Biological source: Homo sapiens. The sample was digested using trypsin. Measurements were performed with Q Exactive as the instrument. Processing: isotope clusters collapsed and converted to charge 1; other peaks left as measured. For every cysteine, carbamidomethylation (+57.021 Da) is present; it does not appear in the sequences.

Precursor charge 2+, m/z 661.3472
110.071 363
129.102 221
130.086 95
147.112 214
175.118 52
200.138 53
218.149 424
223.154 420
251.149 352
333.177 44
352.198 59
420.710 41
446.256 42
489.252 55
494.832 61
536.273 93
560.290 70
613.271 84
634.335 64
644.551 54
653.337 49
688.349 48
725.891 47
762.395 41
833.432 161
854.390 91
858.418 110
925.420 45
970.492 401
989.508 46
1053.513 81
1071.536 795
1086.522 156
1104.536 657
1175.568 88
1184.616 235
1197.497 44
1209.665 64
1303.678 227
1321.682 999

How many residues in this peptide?
The peptide has 12 residues.

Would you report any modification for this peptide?
None.

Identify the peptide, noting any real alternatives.
HLTHAQSTLDAK
Assignment confidence: 0.99

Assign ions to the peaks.
- 110.071: immonium H
- 129.102: y_1-H2O
- 130.086: y_1-NH3
- 147.112: y_1
- 200.138: y_2-H2O
- 218.149: y_2
- 223.154: a_2
- 251.149: b_2
- 333.177: y_3
- 352.198: b_3
- 446.256: y_4
- 489.252: b_4
- 536.273: y_10(2+)
- 560.290: b_5
- 634.335: y_6
- 688.349: b_6
- 762.395: y_7
- 833.432: y_8
- 858.418: b_8-H2O
- 970.492: y_9
- 989.508: b_9
- 1071.536: y_10
- 1086.522: b_10-H2O
- 1104.536: b_10
- 1175.568: b_11
- 1184.616: y_11
- 1321.682: prec

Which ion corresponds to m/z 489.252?
m/z 489.252 is assigned as b_4, that is, the first 4 residues (HLTH), charge 1+.